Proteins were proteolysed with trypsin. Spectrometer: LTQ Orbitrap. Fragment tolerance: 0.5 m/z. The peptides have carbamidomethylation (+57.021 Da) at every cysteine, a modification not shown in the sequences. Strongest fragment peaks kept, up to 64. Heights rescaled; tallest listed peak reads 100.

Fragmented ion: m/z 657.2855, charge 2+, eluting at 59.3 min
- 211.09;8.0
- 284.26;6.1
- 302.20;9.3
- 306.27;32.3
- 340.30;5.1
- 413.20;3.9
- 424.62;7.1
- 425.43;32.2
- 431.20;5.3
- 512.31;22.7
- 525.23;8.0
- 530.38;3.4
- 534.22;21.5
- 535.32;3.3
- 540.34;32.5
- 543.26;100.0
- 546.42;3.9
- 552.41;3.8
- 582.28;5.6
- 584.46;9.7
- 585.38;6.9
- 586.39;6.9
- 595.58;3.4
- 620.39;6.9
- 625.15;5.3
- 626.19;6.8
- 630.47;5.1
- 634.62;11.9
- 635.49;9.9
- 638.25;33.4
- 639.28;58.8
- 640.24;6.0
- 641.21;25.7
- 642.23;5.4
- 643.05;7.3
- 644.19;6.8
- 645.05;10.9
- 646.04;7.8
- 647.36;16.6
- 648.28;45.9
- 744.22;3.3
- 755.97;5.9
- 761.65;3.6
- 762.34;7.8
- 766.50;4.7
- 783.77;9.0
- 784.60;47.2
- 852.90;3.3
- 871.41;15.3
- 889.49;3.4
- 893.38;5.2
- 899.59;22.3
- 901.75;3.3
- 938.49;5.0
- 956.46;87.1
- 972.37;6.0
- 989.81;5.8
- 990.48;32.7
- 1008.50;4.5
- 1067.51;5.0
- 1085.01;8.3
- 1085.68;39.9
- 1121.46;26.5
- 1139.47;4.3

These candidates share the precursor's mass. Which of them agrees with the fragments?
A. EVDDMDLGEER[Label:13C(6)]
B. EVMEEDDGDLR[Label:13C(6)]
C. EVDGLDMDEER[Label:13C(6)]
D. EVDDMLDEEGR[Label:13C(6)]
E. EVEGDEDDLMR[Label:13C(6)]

(E)

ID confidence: 99%
Labelled peaks: 543.26 (y9^2+), 956.46 (y8), 784.60 (y6), 648.28 (parent-18^2+), 1085.68 (y9), 540.34 (y4), 425.43 (y3), 641.21 (b6-18), 512.31 (b5-18), 899.59 (y7), 871.41 (b8-18), 211.09 (b2-18), 642.23 (b6-18 isotope), 340.30 (b3-18), 938.49 (y8-18), 1067.51 (y9-18), 766.50 (y6-18), 530.38 (b5), 889.49 (b8)